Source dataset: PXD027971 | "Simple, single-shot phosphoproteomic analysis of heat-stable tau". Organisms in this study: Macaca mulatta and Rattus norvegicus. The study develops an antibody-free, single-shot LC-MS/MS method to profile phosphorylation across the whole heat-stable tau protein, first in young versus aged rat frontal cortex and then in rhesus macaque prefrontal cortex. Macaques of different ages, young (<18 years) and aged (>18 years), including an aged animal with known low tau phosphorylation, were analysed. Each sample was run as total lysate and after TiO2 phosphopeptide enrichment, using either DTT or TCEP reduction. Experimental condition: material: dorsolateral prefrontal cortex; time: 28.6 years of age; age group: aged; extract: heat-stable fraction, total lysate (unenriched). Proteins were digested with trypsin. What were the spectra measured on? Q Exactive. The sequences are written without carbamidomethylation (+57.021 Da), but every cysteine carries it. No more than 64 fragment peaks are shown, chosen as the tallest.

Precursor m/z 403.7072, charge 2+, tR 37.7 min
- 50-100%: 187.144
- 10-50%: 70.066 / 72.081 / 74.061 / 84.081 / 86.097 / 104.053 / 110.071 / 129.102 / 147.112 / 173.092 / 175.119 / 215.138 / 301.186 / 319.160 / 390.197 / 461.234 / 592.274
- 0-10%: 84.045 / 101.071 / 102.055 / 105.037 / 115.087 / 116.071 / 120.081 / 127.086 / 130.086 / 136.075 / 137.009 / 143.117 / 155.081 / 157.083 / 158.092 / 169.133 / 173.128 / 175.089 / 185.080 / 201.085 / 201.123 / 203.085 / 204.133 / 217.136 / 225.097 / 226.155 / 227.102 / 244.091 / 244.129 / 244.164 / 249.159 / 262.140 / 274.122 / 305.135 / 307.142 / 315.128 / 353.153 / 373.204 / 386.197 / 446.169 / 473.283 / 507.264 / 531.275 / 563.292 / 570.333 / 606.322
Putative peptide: TLMAAGDK - high, 99%
Mods: none
Molecular formula: C33H59N9O12S
Theoretical neutral mass: 805.4004 Da
Mass error: -0.7 ppm
Cleavages seen: 6 of 7
Observed mass: 805.400 Da
Explained peaks:
147.112 → y1
262.140 → y2
319.160 → y3
390.197 → y4
461.234 → y5
592.274 → y6
215.138 → b2
129.102 → y1-H2O
130.086 → y1-NH3
244.129 → y2-H2O
74.061 → a1
187.144 → a2
175.089 → internal-MA-CO
203.085 → internal-MA
244.091 → internal-AGD
274.122 → internal-MAA
315.128 → internal-AAGD
84.081 → imm K-NH3
86.097 → imm L/I
104.053 → imm M